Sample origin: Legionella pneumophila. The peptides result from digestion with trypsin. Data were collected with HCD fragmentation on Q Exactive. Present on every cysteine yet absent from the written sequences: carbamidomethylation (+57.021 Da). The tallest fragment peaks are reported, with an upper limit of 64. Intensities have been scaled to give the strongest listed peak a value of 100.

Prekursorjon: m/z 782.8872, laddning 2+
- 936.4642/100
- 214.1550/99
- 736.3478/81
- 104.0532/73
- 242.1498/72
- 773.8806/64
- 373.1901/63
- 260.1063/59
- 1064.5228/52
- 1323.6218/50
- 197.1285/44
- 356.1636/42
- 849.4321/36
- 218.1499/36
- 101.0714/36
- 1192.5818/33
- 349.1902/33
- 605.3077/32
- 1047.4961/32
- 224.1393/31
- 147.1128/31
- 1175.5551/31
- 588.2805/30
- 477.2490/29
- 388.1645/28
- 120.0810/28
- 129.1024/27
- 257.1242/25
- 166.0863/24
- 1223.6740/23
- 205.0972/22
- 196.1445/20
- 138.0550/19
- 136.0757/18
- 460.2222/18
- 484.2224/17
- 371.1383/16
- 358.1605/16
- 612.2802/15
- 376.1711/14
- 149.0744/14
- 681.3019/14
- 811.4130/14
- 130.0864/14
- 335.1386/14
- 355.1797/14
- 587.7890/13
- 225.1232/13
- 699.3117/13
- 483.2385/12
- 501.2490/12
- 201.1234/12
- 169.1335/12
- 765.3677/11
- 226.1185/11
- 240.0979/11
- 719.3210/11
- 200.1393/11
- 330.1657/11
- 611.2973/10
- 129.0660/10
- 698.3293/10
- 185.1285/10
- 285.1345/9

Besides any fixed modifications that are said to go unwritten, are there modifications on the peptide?
No reportable modification.

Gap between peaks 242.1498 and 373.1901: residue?
That is a gap of 131.0403, so it matches methionine (M) (residue mass 131.0405).

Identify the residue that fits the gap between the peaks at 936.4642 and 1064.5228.
With a residue mass of 128.0586, glutamine (Q) matches the gap of 128.0586.

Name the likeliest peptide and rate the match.
QLMQQSIMQQMAK (firm)

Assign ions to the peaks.
101.0714 a1, 104.0532 imm M, 129.1024 y1-H2O, 130.0864 y1-NH3, 147.1128 y1, 200.1393 y2-H2O, 201.1234 y2-NH3, 214.1550 a2, 218.1499 y2, 224.1393 b2-H2O, 225.1232 b2-NH3, 242.1498 b2, 257.1242 internal-QQ, 260.1063 internal-MQ, 349.1902 y3, 355.1797 b3-H2O, 356.1636 b3-NH3, 373.1901 b3, 388.1645 internal-MQQ, 460.2222 y4-NH3, 477.2490 y4, 483.2385 b4-H2O, 484.2224 b4-NH3, 501.2490 b4, 587.7890 y10-H2O++, 588.2805 y5-NH3, 605.3077 y5, 611.2973 b5-H2O, 612.2802 b5-NH3, 698.3293 b6-H2O, 699.3117 b6-NH3, 719.3210 y6-NH3, 736.3478 y6, 773.8806 precursor-H2O++, 811.4130 b7-H2O, 849.4321 y7, 936.4642 y8, 1047.4961 y9-NH3, 1064.5228 y9, 1175.5551 y10-NH3, 1192.5818 y10, 1323.6218 y11

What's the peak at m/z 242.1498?
The ion observed at m/z 242.1498 is b2. It represents the first 2 residues (QL), charge 1+.

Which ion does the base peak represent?
The peak at m/z 936.4642 is assigned to y8, which represents the last 8 residues (SIMQQMAK), charge 1+.

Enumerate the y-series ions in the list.
y1, y2, y3, y4, y5, y6, y7, y8, y9, y10 and y11.